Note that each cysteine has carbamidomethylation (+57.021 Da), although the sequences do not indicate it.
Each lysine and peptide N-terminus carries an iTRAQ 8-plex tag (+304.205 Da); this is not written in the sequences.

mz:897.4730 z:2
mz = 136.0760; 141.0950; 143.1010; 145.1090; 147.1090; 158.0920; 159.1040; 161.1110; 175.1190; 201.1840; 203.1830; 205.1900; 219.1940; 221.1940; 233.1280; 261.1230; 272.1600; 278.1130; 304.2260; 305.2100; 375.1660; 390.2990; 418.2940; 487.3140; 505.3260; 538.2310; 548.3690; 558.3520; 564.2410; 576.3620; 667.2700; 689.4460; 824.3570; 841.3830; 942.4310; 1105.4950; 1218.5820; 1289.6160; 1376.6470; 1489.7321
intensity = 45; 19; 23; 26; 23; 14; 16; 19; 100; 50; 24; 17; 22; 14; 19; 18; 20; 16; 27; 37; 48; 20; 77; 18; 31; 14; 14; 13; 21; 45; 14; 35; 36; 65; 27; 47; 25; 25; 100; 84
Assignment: ISALYTPYNYER (99%)
PTMs: only the fixed ones; Chemical formula: C76[13C]7H124N19[15N]O24; Calculated monoisotopic mass: 1792.9303 Da; Mass error: +0.7 ppm; Observed mass: 1792.931 Da
Matched peaks: y11 = 1376.65 | y1 = 175.12 | b1 = 418.29 | y6 = 841.38 | internal PYN = 375.17 | y8 = 1105.50 | imm Y = 136.08 | b3 = 576.36 | cleaved tag = 305.21 | y6-17 = 824.36 | b4 = 689.45 | b2 = 505.33 | y7 = 942.43 | y10 = 1289.62 | y9 = 1218.58 | y4-17 = 564.24 | a1 = 390.30 | internal SAL = 272.16 | internal PY-28 = 233.13 | internal PY = 261.12 | b2-18 = 487.31 | internal YN = 278.11 | internal PYNY = 538.23 | internal PYNYE = 667.27 | a3 = 548.37 | y1-17 = 158.09 | b3-18 = 558.35

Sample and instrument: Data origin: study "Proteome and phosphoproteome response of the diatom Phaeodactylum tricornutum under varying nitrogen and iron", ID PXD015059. Sample: Phaeodactylum tricornutum. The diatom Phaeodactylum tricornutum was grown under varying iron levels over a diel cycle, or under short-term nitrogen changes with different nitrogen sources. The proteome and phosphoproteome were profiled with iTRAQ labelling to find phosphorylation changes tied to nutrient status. Sample conditions: material: cells. Proteins were digested with trypsin. The peptides were measured on LTQ Orbitrap Velos.